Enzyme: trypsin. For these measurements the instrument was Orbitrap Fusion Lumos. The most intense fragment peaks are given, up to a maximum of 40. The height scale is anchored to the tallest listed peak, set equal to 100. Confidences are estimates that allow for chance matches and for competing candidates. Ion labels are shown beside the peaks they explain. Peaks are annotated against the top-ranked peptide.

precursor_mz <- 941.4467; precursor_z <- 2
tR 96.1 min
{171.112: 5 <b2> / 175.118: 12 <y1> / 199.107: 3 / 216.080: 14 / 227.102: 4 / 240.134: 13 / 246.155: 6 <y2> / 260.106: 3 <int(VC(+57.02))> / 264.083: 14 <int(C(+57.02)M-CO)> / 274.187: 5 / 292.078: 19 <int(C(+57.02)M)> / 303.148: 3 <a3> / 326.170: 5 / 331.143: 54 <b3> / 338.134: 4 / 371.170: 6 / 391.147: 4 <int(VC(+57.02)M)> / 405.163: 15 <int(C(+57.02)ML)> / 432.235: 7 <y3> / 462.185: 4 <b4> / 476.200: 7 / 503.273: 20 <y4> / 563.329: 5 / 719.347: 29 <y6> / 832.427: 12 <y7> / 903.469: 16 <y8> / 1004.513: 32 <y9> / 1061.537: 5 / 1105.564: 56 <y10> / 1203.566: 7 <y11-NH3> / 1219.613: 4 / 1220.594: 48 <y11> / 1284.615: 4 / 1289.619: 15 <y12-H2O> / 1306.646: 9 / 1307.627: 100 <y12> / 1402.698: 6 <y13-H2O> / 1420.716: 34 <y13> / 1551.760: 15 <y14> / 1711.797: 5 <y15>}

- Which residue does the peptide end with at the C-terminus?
  Arginine (R)

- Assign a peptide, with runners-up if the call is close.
  AVC(+57.02)MLSN(+0.98)TTAISEAWAR (confidence 0.99)

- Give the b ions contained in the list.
  b2, b3 and b4.

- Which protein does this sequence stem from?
  Tubulin/FtsZ 2-layer sandwich domain-containing protein (g.28699, A0A1B6EJZ0, Cuerna arida), residues 36 to 52.